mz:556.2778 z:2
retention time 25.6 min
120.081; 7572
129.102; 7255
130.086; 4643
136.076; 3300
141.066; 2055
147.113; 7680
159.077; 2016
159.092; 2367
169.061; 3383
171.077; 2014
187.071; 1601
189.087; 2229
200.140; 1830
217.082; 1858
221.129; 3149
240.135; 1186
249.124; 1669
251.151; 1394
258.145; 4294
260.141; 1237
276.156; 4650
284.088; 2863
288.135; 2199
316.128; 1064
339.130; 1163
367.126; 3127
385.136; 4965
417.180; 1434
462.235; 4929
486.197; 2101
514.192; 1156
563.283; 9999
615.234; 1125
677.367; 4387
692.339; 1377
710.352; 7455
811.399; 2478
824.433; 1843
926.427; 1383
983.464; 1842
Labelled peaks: 147.113 is y1+ +K, 677.367 is y6+, 824.433 is y7+ +F, 187.071 is b2+ +AD, 129.102 is y1-H2O+, 130.086 is y1-NH3+, 169.061 is b2-H2O+, 417.180 is b4-H2O+, 159.077 is a2+, 120.081 is imm(F)
Suggested sequence: ADTFAQSMIK [0.90]
Mods: none
Molecular formula: C48H78N12O16S
Theoretical neutral mass: 1110.5379 Da
Matched intensity: 34%
Backbone bonds with an ion: 4 of 9
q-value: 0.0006
Order taken from the database: A1-D2, A5-I9
Likely also present: EGDTFTWEK, 2+, precursor 556.75. Ions: 276.156 is y2+, 462.235 is y3+, 563.283 is y4+, 710.352 is y5+, 811.399 is y6+, 926.427 is y7+

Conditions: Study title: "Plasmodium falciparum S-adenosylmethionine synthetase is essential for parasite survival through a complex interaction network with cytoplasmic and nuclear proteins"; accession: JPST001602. Sample details: organism: Plasmodium falciparum; strain: NF54; extract: streptavidin pull-down of biotinylated proteins; method: nanoLC-MS/MS Orbitrap Exploris 480 DDA positive mode. Digestion enzyme: trypsin. Peptides were fragmented with HCD.